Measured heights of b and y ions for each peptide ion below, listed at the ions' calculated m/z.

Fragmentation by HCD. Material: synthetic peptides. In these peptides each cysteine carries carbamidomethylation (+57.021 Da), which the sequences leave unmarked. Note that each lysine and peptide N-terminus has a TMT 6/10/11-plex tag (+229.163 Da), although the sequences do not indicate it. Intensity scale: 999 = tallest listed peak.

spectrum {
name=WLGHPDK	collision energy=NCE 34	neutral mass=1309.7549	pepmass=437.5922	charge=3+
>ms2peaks
ion 294.681: 879 "y3++";
ion 362.211: 90 "b4++";
ion 363.211: 60 "y4++";
ion 376.276: 589 "y1";
ion 416.250: 190 "b1";
ion 448.264: 10 "y6++";
ion 468.250: 30 "b6++";
ion 491.303: 649 "y2";
ion 529.334: 200 "b2";
ion 586.355: 909 "b3";
ion 588.355: 999 "y3";
ion 723.414: 210 "b4";
ion 725.414: 40 "y4"
}

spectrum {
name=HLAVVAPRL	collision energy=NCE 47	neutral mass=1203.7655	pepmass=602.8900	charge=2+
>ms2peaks
ion 288.203: 30 "y2";
ion 325.713: 90 "b4++";
ion 367.229: 999 "b1";
ion 385.256: 240 "y3";
ion 456.293: 110 "y4";
ion 480.313: 539 "b2";
ion 551.350: 939 "b3";
ion 555.361: 80 "y5";
ion 650.419: 559 "b4";
ion 654.430: 60 "y6";
ion 725.467: 370 "y7";
ion 749.487: 140 "b5";
ion 820.524: 40 "b6";
ion 838.551: 150 "y8"
}

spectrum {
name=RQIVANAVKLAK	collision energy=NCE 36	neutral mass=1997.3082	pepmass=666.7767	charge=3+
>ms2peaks
ion 376.276: 999 "y1";
ion 386.271: 330 "b1";
ion 447.313: 649 "y2";
ion 456.285: 120 "b6++";
ion 459.331: 330 "y4++";
ion 491.803: 210 "b7++";
ion 508.865: 150 "y5++";
ion 514.330: 90 "b2";
ion 544.384: 100 "y6++";
ion 560.397: 410 "y3";
ion 601.405: 80 "y7++";
ion 627.414: 50 "b3";
ion 636.924: 60 "y8++";
ion 686.458: 90 "y9++";
ion 719.967: 460 "b9++";
ion 726.482: 50 "b4";
ion 743.000: 100 "y10++";
ion 776.509: 190 "b10++";
ion 797.519: 50 "b5";
ion 807.029: 230 "y11++";
ion 812.027: 150 "b11++";
ion 911.562: 100 "b6";
ion 917.655: 120 "y4";
ion 982.600: 60 "b7";
ion 1081.668: 70 "b8"
}

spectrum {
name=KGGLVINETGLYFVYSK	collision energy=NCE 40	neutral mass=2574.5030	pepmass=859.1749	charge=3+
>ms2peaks
ion 294.218: 30 "b1++";
ion 351.239: 170 "b3++";
ion 376.276: 599 "y1";
ion 407.781: 629 "b4++";
ion 457.315: 999 "b5++";
ion 463.308: 589 "y2";
ion 513.857: 450 "b6++";
ion 570.879: 709 "b7++";
ion 587.428: 110 "b1";
ion 626.371: 889 "y3";
ion 635.400: 629 "b8++";
ion 644.450: 40 "b2";
ion 685.924: 300 "b9++";
ion 701.471: 130 "b3";
ion 714.435: 779 "b10++";
ion 725.440: 509 "y4";
ion 770.977: 140 "b11++";
ion 814.555: 340 "b4";
ion 852.508: 70 "b12++";
ion 872.508: 440 "y5";
ion 913.624: 430 "b5";
ion 1026.708: 200 "b6";
ion 1035.571: 250 "y6";
ion 1140.750: 110 "b7";
ion 1205.677: 60 "y8";
ion 1269.793: 70 "b8";
ion 1306.724: 40 "y9";
ion 1427.862: 70 "b10"
}

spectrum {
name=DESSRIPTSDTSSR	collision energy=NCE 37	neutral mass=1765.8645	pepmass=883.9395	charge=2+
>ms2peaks
ion 175.119: 260 "y1";
ion 262.151: 40 "y2";
ion 345.197: 140 "b1";
ion 349.183: 50 "y3";
ion 450.231: 959 "y4";
ion 474.240: 90 "b2";
ion 560.291: 10 "y10++";
ion 561.272: 40 "b3";
ion 565.258: 20 "y5";
ion 603.807: 20 "y11++";
ion 647.323: 190 "y12++";
ion 648.304: 30 "b4";
ion 652.290: 20 "y6";
ion 659.328: 170 "b10++";
ion 711.845: 999 "y13++";
ion 753.368: 40 "b12++";
ion 796.884: 110 "b13++";
ion 804.405: 130 "b5";
ion 850.390: 270 "y8";
ion 917.489: 50 "b6";
ion 963.474: 150 "y9";
ion 1293.639: 30 "y12";
ion 1317.648: 529 "b10";
ion 1422.682: 20 "y13";
ion 1592.760: 60 "b13"
}

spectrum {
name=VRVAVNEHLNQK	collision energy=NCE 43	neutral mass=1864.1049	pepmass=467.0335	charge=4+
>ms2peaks
ion 243.174: 80 "b2++";
ion 328.226: 60 "b4++";
ion 329.239: 60 "b1";
ion 376.276: 490 "y1";
ion 377.760: 110 "b5++";
ion 378.891: 110 "b8+++";
ion 434.782: 679 "b6++";
ion 454.600: 20 "b10+++";
ion 499.303: 999 "b7++";
ion 504.334: 220 "y2";
ion 567.833: 190 "b8++";
ion 618.377: 280 "y3";
ion 681.396: 20 "b10++";
ion 731.461: 70 "y4";
ion 754.514: 30 "b5";
ion 868.557: 110 "b6";
ion 997.599: 170 "b7"
}

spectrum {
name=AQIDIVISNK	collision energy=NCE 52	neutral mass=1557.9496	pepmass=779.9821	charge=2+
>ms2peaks
ion 301.207: 909 "b1";
ion 376.276: 150 "y1";
ion 429.266: 669 "b2";
ion 490.319: 40 "y2";
ion 542.350: 100 "b3";
ion 577.351: 60 "y3";
ion 657.377: 999 "b4";
ion 690.435: 20 "y4";
ion 770.461: 80 "b5";
ion 869.529: 20 "b6"
}

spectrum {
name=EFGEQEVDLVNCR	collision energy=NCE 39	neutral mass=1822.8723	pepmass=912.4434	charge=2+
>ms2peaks
ion 175.119: 230 "y1";
ion 335.150: 100 "y2";
ion 359.213: 669 "b1";
ion 449.193: 110 "y3";
ion 506.281: 210 "b2";
ion 548.261: 130 "y4";
ion 563.303: 200 "b3";
ion 661.345: 999 "y5";
ion 692.345: 300 "b4";
ion 776.372: 80 "y6";
ion 820.404: 250 "b5";
ion 875.440: 170 "y7";
ion 949.446: 310 "b6";
ion 1004.483: 360 "y8";
ion 1048.515: 100 "b7";
ion 1132.542: 130 "y9";
ion 1163.542: 619 "b8";
ion 1276.626: 130 "b9";
ion 1318.606: 130 "y11";
ion 1465.674: 160 "y12"
}

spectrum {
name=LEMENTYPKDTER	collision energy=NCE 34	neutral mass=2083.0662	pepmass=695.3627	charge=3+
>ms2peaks
ion 175.119: 666 "y1";
ion 304.162: 42 "y2";
ion 343.254: 250 "b1";
ion 405.209: 999 "y3";
ion 472.297: 333 "b2";
ion 487.777: 250 "y6++";
ion 520.236: 83 "y4";
ion 569.309: 166 "y7++";
ion 603.337: 208 "b3";
ion 619.833: 83 "y8++";
ion 676.854: 166 "y9++";
ion 732.380: 333 "b4";
ion 806.896: 125 "y11++";
ion 840.439: 333 "b10++";
ion 846.423: 250 "b5";
ion 871.417: 83 "y12++";
ion 947.471: 250 "b6";
ion 955.484: 208 "b12++";
ion 974.547: 291 "y6";
ion 1110.534: 83 "b7"
}

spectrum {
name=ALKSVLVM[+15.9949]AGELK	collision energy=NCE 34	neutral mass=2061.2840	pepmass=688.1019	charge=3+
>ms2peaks
ion 301.207: 60 "b1";
ion 376.276: 290 "y1";
ion 386.278: 80 "b3++";
ion 414.291: 40 "b2";
ion 429.794: 170 "b4++";
ion 447.252: 30 "y6++";
ion 479.328: 649 "b5++";
ion 489.360: 240 "y2";
ion 496.786: 10 "y7++";
ion 535.871: 999 "b6++";
ion 585.405: 959 "b7++";
ion 618.402: 110 "y3";
ion 658.922: 410 "b8++";
ion 675.424: 430 "y4";
ion 694.441: 210 "b9++";
ion 722.952: 50 "b10++";
ion 746.461: 340 "y5";
ion 771.549: 10 "b3";
ion 787.473: 100 "b11++";
ion 825.007: 10 "y11++";
ion 844.015: 30 "b12++";
ion 858.581: 20 "b4";
ion 881.549: 10 "y12++";
ion 893.496: 90 "y6";
ion 957.650: 30 "b5";
ion 992.565: 40 "y7";
ion 1070.734: 40 "b6";
ion 1105.649: 30 "y8";
ion 1169.802: 30 "b7"
}

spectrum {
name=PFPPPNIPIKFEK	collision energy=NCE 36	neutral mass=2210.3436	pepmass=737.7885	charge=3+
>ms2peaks
ion 327.223: 30 "b1";
ion 376.276: 150 "y1";
ion 474.291: 999 "b2";
ion 505.318: 170 "y2";
ion 561.868: 10 "y5++";
ion 571.344: 90 "b3";
ion 610.394: 609 "y6++";
ion 652.387: 170 "y3";
ion 666.936: 80 "y7++";
ion 723.958: 30 "y8++";
ion 772.484: 280 "y9++";
ion 780.489: 90 "b10++";
ion 821.011: 639 "y10++";
ion 854.024: 20 "b11++";
ion 869.537: 889 "y11++";
ion 879.493: 310 "b6";
ion 918.545: 40 "b12++";
ion 943.071: 40 "y12++";
ion 992.577: 160 "b7";
ion 1009.645: 120 "y4";
ion 1122.729: 60 "y5";
ion 1202.714: 20 "b9";
ion 1219.781: 539 "y6";
ion 1332.865: 40 "y7";
ion 1446.908: 20 "y8";
ion 1543.961: 110 "y9";
ion 1641.014: 90 "y10";
ion 1738.067: 10 "y11"
}